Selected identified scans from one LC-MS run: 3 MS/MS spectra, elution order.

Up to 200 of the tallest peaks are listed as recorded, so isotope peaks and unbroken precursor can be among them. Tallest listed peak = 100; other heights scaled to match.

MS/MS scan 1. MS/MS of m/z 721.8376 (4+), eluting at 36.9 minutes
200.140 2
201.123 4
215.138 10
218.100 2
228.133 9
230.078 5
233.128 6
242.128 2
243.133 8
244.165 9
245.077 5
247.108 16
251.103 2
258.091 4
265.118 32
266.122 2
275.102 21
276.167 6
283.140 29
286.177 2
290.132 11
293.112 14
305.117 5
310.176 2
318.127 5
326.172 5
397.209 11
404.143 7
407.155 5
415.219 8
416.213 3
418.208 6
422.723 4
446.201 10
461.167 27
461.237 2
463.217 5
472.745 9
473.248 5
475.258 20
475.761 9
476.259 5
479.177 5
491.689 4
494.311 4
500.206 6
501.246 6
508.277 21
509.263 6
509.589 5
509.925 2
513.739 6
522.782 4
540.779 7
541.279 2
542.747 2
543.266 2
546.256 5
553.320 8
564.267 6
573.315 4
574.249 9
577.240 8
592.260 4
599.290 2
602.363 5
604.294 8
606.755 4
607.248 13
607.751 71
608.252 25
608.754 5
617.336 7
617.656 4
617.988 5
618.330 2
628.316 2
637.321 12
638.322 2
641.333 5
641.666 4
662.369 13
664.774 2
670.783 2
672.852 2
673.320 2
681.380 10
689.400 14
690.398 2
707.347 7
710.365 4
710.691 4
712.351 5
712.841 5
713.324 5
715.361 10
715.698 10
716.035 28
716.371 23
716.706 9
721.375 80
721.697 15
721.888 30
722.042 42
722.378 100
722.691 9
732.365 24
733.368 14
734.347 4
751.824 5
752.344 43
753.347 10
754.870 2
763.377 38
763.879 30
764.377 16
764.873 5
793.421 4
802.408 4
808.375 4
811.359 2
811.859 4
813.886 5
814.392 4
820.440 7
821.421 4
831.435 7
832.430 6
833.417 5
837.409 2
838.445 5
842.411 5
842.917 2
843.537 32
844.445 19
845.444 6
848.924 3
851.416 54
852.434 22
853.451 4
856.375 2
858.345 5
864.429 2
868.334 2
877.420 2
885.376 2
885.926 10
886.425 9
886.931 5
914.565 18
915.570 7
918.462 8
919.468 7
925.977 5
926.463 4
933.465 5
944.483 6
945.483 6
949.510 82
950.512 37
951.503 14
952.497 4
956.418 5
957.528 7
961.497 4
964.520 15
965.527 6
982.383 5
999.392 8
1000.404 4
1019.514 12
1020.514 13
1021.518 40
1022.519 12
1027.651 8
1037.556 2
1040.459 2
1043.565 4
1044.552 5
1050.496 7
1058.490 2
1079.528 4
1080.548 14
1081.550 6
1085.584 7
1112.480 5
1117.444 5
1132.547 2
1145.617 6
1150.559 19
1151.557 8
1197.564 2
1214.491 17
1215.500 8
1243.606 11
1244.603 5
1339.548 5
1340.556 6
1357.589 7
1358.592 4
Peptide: WMAEHTENLSGTPGQYMPYSTTRPK as its M+2 isotope
Probability correct: 99%
Modified residues: none | Organism: Psylliodes chrysocephalus
Fragment annotation: [(949.510, "y8"), (763.377, "y13 2+"), (950.512, "y8 iso1"), (763.879, "y13 2+ iso1"), (283.140, "int. PGQ"), (475.258, "y8 2+"), (764.377, "y13 2+ iso2"), (689.400, "y6"), (1080.548, "y9"), (1243.606, "y10"), (290.132, "a2"), (446.201, "int. PGQY"), (885.926, "y16 2+"), (886.425, "y16 2+ iso1"), (475.761, "y8 2+ iso1"), (244.165, "y2"), (577.240, "int. PGQYM"), (999.392, "b8"), (540.779, "y9 2+"), (1357.589, "b12"), (1081.550, "y9 iso1"), (1340.556, "b12-NH3"), (500.206, "b8 2+"), (476.259, "y8 2+ iso2"), (602.363, "y5"), (886.931, "y16 2+ iso2"), (764.873, "y13 2+ iso3"), (842.411, "y15 2+"), (833.417, "y15-H2O 2+"), (982.383, "b8-NH3"), (1112.480, "b9"), (318.127, "b2"), (1244.603, "y10 iso1"), (933.465, "y17-H2O 2+"), (1000.404, "b8 iso1"), (491.689, "b8-NH3 2+"), (1358.592, "b12 iso1"), (811.859, "b15-H2O 2+ iso1"), (670.783, "b12-NH3 2+"), (811.359, "b15-H2O 2+"), (877.420, "y16-NH3 2+"), (842.917, "y15 2+ iso1"), (690.398, "y6 iso1"), (541.279, "y9 2+ iso1"), (754.870, "y13-NH3 2+")]

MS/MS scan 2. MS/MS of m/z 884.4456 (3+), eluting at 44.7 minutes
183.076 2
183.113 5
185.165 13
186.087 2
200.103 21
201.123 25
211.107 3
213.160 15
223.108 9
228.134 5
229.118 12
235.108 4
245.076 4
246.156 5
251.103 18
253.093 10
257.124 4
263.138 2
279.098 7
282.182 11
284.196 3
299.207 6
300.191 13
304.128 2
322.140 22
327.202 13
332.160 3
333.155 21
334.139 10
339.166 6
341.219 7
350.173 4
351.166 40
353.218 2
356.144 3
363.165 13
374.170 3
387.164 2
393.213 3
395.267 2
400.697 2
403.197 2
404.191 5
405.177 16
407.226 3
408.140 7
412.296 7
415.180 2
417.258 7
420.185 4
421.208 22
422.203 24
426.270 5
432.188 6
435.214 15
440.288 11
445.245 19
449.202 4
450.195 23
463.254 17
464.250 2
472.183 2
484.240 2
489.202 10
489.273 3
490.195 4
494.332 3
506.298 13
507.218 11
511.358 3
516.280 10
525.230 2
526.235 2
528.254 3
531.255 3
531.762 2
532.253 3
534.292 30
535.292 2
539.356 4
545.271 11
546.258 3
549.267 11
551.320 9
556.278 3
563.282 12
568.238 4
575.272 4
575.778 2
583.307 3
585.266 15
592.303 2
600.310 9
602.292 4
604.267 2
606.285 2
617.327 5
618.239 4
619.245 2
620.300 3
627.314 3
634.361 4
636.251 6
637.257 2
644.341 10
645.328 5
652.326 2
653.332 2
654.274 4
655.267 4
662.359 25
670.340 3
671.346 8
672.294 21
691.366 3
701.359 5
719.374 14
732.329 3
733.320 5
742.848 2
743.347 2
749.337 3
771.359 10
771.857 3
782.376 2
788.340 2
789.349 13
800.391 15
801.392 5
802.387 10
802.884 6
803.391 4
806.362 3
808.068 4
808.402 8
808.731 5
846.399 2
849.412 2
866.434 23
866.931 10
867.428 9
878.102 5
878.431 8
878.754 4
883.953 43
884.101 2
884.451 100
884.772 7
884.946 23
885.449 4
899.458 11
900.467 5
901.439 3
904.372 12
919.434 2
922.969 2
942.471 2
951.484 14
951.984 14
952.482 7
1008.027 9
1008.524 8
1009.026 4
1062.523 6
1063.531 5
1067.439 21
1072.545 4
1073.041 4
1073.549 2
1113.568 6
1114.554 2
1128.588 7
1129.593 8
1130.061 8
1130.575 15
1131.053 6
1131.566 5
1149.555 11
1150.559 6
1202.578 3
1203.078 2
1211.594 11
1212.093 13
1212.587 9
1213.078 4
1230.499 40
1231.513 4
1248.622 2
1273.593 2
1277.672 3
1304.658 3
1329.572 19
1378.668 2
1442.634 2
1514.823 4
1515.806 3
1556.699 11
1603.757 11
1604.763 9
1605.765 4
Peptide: EVYDEIGIKPEEVSYVEAHGTGTK as its M+1 isotope
Probability correct: 90%
Modified residues: none | Organism: Psylliodes chrysocephalus
Fragment annotation: [(201.123, "a2"), (866.434, "y16 2+"), (445.245, "y5-H2O"), (463.254, "y5"), (800.391, "y8"), (951.984, "y18 2+ iso1"), (951.484, "y18 2+"), (1212.093, "y22 2+ iso1"), (789.349, "b7-H2O iso1"), (229.118, "b2"), (1211.594, "y22 2+"), (1603.757, "y15"), (899.458, "y9"), (1149.555, "y11"), (802.387, "y15 2+"), (866.931, "y16 2+ iso1"), (489.202, "b4-H2O"), (1212.587, "y22 2+ iso2"), (867.428, "y16 2+ iso2"), (600.310, "y6"), (1008.027, "y19 2+"), (1604.763, "y15 iso1"), (671.346, "y7"), (878.431, "prec-H2O 3+ iso1"), (1130.061, "y21 2+"), (1008.524, "y19 2+ iso1"), (808.402, "y22 3+ iso1"), (408.140, "int. YDE"), (952.482, "y18 2+ iso2"), (636.251, "b5"), (1062.523, "y10"), (299.207, "int. GIK"), (802.884, "y15 2+ iso1"), (1150.559, "y11 iso1"), (878.102, "prec-H2O 3+"), (808.731, "y22 3+ iso2"), (1063.531, "y10 iso1"), (801.392, "y8 iso1"), (900.467, "y9 iso1"), (1009.026, "y19 2+ iso2"), (1072.545, "y20 2+"), (1605.765, "y15 iso2"), (808.068, "y22 3+"), (618.239, "b5-H2O"), (1073.041, "y20 2+ iso1"), (350.173, "int. VSY"), (1213.078, "y22 2+ iso3"), (803.391, "y15 2+ iso2"), (211.107, "b2-H2O"), (356.144, "int. PEE"), (332.160, "int. VSY-H2O"), (901.439, "b8-H2O"), (749.337, "b6"), (1202.578, "y22-H2O 2+"), (806.362, "b7"), (284.196, "int. IGI"), (374.170, "b3-H2O"), (653.332, "y7-H2O"), (919.434, "b8"), (884.101, "prec 3+"), (415.180, "int. DEIG"), (484.240, "int. KPEE"), (637.257, "b5 iso1"), (782.376, "y8-H2O"), (922.969, "y17 2+"), (619.245, "b5-H2O iso1"), (1203.078, "y22-H2O 2+ iso1"), (942.471, "y18-H2O 2+"), (788.340, "b7-H2O"), (400.697, "y8 2+"), (1248.622, "y12"), (1073.549, "y20 2+ iso2")]

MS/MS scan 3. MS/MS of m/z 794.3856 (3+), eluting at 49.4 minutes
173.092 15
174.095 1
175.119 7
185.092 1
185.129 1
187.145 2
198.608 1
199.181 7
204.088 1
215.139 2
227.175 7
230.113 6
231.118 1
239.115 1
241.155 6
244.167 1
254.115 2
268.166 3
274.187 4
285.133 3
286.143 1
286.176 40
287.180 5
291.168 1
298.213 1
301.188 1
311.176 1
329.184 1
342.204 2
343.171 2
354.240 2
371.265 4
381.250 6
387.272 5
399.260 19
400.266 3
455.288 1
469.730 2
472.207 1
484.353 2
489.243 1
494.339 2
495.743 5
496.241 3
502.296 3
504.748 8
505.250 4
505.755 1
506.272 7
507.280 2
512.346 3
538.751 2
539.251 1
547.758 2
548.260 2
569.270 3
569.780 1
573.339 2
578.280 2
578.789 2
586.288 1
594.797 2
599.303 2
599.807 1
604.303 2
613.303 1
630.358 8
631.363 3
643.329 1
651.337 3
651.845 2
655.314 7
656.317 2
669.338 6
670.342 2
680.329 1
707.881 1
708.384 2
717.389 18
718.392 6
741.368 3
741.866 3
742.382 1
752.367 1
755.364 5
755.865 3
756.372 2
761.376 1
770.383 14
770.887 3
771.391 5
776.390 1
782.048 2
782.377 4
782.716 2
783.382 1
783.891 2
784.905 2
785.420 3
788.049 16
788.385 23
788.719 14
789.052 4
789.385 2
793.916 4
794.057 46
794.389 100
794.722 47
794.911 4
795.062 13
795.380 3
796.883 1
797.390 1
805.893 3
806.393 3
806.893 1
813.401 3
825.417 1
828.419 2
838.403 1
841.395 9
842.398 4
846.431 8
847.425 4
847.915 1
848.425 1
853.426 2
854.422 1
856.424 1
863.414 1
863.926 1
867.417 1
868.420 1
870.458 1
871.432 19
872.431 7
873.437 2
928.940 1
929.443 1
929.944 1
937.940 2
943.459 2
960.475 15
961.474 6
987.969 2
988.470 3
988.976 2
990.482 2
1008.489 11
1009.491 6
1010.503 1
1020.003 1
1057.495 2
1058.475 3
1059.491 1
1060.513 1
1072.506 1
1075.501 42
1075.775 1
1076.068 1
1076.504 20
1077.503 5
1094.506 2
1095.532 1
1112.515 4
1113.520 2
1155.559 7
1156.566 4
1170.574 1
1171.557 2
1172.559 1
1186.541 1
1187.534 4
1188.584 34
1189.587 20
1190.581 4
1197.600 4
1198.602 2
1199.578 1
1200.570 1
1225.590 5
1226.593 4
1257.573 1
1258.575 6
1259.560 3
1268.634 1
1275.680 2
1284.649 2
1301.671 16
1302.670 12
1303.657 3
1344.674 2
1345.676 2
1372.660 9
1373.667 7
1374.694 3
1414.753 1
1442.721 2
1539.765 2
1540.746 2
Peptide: GREPSQWPSSIFHTTYPFSR as its M+1 isotope
Probability correct: 99%
Modified residues: none | Organism: Psylliodes chrysocephalus
Fragment annotation: [(794.389, "prec 3+ iso1"), (794.722, "prec 3+ iso2"), (794.057, "prec 3+"), (1075.501, "y18-NH3 2+"), (788.385, "prec-H2O 3+ iso1"), (871.432, "y7"), (788.049, "prec-H2O 3+"), (788.719, "prec-H2O 3+ iso2"), (770.383, "y6"), (795.062, "prec 3+ iso3"), (1008.489, "y8"), (841.395, "b7"), (1372.660, "b12"), (504.748, "y8 2+"), (506.272, "y4"), (872.431, "y7 iso1"), (1373.667, "b12 iso1"), (175.119, "y1"), (655.314, "b6"), (1155.559, "y9"), (1009.491, "y8 iso1"), (669.338, "y5"), (1225.590, "b11"), (771.391, "y6 iso1"), (495.743, "y8-H2O 2+"), (755.364, "b13 2+"), (1190.581, "prec 2+"), (842.398, "b7 iso1"), (1112.515, "b10"), (789.052, "prec-H2O 3+ iso3"), (1156.566, "y9 iso1"), (1226.593, "b11 iso1"), (505.250, "y8 2+ iso1"), (1197.600, "a11"), (755.865, "b13 2+ iso1"), (805.893, "b14 2+"), (569.270, "y9-H2O 2+"), (806.393, "b14 2+ iso1"), (496.241, "y8-H2O 2+ iso1"), (813.401, "a7"), (656.317, "b6 iso1"), (1198.602, "a11 iso1"), (578.280, "y9 2+"), (1539.765, "y13"), (873.437, "y7 iso2"), (1344.674, "a12"), (1094.506, "b10-H2O"), (469.730, "b8 2+"), (507.280, "y4 iso1"), (547.758, "b10-H2O 2+"), (343.171, "b3"), (853.426, "y7-H2O"), (1113.520, "b10 iso1"), (548.260, "b10-H2O 2+ iso1"), (670.342, "y5 iso1"), (1345.676, "a12 iso1"), (990.482, "y8-H2O"), (756.372, "b13 2+ iso2"), (1442.721, "y12"), (937.940, "b16 2+"), (604.303, "b11-H2O 2+"), (929.443, "b16-H2O 2+ iso1"), (854.422, "y7-H2O iso1"), (613.303, "b11 2+"), (569.780, "y9-NH3 2+"), (928.940, "b16-H2O 2+"), (1268.634, "y10"), (847.915, "b15-NH3 2+"), (797.390, "b14-NH3 2+"), (856.424, "b15 2+"), (806.893, "b14 2+ iso2"), (761.376, "y13-H2O 2+"), (863.414, "y14 2+"), (796.883, "b14-H2O 2+"), (489.243, "y4-NH3"), (929.944, "b16-H2O 2+ iso2"), (752.367, "y6-H2O"), (505.755, "y8 2+ iso2")]

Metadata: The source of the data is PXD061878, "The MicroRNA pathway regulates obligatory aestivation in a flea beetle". This one is from Psylliodes chrysocephalus. Conditions of this sample: material: whole body, adult females (pool of 4). The enzyme used for digestion was trypsin. Instrument: Q Exactive, HCD.